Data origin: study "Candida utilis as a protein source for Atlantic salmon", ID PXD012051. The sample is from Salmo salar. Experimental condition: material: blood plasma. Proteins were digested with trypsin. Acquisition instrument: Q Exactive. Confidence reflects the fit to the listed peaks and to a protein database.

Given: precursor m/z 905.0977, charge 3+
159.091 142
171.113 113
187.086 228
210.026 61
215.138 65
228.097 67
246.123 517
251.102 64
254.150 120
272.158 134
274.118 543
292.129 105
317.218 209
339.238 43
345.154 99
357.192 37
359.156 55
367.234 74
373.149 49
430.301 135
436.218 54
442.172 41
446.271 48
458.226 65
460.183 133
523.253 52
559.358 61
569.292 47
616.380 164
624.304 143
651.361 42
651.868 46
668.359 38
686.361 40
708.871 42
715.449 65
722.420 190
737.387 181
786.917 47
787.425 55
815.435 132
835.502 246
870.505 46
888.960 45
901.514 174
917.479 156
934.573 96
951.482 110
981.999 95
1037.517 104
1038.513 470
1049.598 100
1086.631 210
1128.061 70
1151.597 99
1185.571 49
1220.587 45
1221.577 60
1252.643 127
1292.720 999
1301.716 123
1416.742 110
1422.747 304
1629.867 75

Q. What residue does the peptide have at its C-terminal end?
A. It is lysine (K).

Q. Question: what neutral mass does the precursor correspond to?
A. It is 2712.271 Da, since (m/z − 1.00728) × 3 gives that value.

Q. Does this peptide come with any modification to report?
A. None to report.

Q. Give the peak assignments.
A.
317.218 → y3+ +GLK
430.301 → y4+ +L
616.380 → y5+ +W
715.449 → y6+ +V
901.514 → y8+ +GE
1086.631 → y10+ +GK
1301.716 → y12+ +SQ
651.361 → y12++
1416.742 → y13+ +D
708.871 → y13++
786.917 → y15++ +GV
1629.867 → y16+ +G
815.435 → y16++
888.960 → y17++ +F
917.479 → y18++ +G
981.999 → y19++ +E
1220.587 → y23++
274.118 → b2+ +SW
345.154 → b3+ +A
460.183 → b4+ +D
1037.517 → y20-NH3++
442.172 → b4-H2O+
246.123 → a2+
171.113 → internal LG
292.129 → internal YQ
357.192 → internal WLG
359.156 → internal GVDS
373.149 → internal WAD
159.091 → immonium W
651.868 → y12++ iso1
787.425 → y15++ iso1

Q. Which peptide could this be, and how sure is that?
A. SWADYQEGFGGVDSQGKGEVWLGLK
Probability correct: 0.99

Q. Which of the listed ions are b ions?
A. b2, b3 and b4.

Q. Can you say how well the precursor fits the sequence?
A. Against the calculated m/z of 905.1013, the error is -3.9 ppm.